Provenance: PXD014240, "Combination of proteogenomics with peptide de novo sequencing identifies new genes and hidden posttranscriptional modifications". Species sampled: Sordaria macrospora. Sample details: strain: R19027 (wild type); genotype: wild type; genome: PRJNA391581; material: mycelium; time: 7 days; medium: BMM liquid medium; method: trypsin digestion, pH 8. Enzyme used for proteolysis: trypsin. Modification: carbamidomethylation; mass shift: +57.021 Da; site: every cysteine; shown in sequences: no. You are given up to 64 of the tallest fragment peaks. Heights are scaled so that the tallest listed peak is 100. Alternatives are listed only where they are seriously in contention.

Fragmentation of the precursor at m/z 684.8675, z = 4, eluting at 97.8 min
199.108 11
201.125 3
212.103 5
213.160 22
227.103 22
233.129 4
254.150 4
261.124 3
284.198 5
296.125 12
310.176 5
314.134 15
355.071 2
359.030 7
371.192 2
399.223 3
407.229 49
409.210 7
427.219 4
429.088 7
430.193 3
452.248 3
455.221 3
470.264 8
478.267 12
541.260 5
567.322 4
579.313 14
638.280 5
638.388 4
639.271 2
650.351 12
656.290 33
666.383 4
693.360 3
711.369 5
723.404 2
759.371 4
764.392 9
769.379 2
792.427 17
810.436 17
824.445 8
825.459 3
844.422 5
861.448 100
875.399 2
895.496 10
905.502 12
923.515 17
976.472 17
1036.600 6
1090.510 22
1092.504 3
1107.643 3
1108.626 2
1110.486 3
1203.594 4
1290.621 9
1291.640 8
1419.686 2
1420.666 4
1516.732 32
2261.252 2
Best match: VIAADPVGSILALPESLNDPNATAPYK (secure)
PTMs: none; Formula: C123H198N30O40; Calculated monoisotopic mass: 2735.4382 Da; Error: +1.0 ppm; Cleavages seen: 23 of 26; Protein match: Cystathionine beta-synthase (SMACR_09602, A0A8S8ZJL7); Location: 217-243; Taxon: Sordaria macrospora; Measured neutral mass: 2735.441 Da; Order not fixed by the main ion series: V1-I2, A4-D5, Y26-K27
Matched peaks:
310.176 y2
407.229 y3
478.267 y4
579.313 y5
650.351 y6
764.392 y7
861.448 y8
976.472 y9
1090.510 y10
1203.594 y11
1290.621 y12
1419.686 y13
1516.732 y14
213.160 b2
284.198 b3
470.264 b5
567.322 b6
666.383 b7
723.404 b8
810.436 b9
923.515 b10
1036.600 b11
1107.643 b12
844.422 y8-NH3
452.248 b5-H2O
792.427 b9-H2O
905.502 b10-H2O
638.388 a7
199.108 internal-PE-CO
201.125 internal-SI
212.103 internal-PN
227.103 internal-PE
233.129 internal-PY-CO
254.150 internal-PVG
261.124 internal-PY
296.125 internal-PES-H2O
314.134 internal-PES
371.192 internal-IAAD
427.219 internal-LPES
430.193 internal-SLND
541.260 internal-PESLN
656.290 internal-PESLND